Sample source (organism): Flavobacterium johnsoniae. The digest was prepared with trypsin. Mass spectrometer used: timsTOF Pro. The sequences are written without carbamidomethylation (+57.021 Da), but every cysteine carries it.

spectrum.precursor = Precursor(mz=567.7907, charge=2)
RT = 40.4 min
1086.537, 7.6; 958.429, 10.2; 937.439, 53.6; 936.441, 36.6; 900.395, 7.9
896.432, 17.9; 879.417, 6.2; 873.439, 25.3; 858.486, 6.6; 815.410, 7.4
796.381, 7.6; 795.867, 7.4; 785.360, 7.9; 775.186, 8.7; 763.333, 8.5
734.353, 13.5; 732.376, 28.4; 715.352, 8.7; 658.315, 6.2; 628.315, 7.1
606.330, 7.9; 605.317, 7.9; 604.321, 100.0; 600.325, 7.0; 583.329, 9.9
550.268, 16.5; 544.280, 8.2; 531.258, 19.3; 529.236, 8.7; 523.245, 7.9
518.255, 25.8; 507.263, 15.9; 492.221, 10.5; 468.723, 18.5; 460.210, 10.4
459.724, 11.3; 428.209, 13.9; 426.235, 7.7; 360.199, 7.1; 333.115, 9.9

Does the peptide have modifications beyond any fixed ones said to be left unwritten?
Yes, specifically oxidation on M4.

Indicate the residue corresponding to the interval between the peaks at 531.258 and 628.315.
The peaks are 97.057 apart, matching proline (P) with residue mass 97.053.

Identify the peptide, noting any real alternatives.
VVGM[Oxidation]QPFGGAR [secure]

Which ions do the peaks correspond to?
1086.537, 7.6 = n/a; 958.429, 10.2 = n/a; 937.439, 53.6 = n/a; 936.441, 36.6 = y9; 900.395, 7.9 = n/a
896.432, 17.9 = n/a; 879.417, 6.2 = y8; 873.439, 25.3 = n/a; 858.486, 6.6 = n/a; 815.410, 7.4 = n/a
796.381, 7.6 = n/a; 795.867, 7.4 = n/a; 785.360, 7.9 = n/a; 775.186, 8.7 = n/a; 763.333, 8.5 = n/a
734.353, 13.5 = n/a; 732.376, 28.4 = y7; 715.352, 8.7 = y7-NH3; 658.315, 6.2 = n/a; 628.315, 7.1 = b6
606.330, 7.9 = n/a; 605.317, 7.9 = n/a; 604.321, 100.0 = y6; 600.325, 7.0 = n/a; 583.329, 9.9 = n/a
550.268, 16.5 = n/a; 544.280, 8.2 = n/a; 531.258, 19.3 = b5; 529.236, 8.7 = n/a; 523.245, 7.9 = n/a
518.255, 25.8 = y10^2+; 507.263, 15.9 = y5; 492.221, 10.5 = n/a; 468.723, 18.5 = y9^2+; 460.210, 10.4 = y9-NH3^2+
459.724, 11.3 = n/a; 428.209, 13.9 = n/a; 426.235, 7.7 = n/a; 360.199, 7.1 = y4; 333.115, 9.9 = n/a

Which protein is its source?
L-glutamate gamma-semialdehyde dehydrogenase (BKM63_09760, A0A1J7CK39), residues 492 to 502 (other genes whose proteins hold it: 1).

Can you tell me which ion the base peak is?
m/z 604.321 = y6; the last 6 residues (PFGGAR), charge 1+.